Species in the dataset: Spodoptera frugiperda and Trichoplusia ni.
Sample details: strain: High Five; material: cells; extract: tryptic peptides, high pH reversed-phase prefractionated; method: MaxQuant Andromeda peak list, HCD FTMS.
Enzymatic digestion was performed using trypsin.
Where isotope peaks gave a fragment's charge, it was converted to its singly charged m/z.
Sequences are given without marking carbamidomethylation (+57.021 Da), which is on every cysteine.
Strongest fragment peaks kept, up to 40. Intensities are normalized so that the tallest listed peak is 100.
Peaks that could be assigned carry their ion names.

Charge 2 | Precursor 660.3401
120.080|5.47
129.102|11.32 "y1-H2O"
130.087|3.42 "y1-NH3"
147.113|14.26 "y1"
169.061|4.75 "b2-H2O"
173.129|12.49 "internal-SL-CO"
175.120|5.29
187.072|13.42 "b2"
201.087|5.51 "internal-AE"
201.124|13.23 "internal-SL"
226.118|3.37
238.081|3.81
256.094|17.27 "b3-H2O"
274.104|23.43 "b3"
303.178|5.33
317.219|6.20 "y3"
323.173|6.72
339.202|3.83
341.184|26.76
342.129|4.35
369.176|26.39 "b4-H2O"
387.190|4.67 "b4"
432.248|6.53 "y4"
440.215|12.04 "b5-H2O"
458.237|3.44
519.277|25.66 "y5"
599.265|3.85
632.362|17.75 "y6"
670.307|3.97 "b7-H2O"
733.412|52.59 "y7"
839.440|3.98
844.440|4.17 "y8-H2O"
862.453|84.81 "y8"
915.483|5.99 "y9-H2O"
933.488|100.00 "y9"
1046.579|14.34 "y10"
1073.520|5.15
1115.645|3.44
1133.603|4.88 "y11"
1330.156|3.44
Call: EGSLAETISDAVK (firm, 99%)
Formula: C55H94N14O23 | Source protein: Purine nucleoside phosphorylase (LOC113496055, A0A7E5VS26) | Position in protein: 76-88 | Neutral mass: 1318.666 Da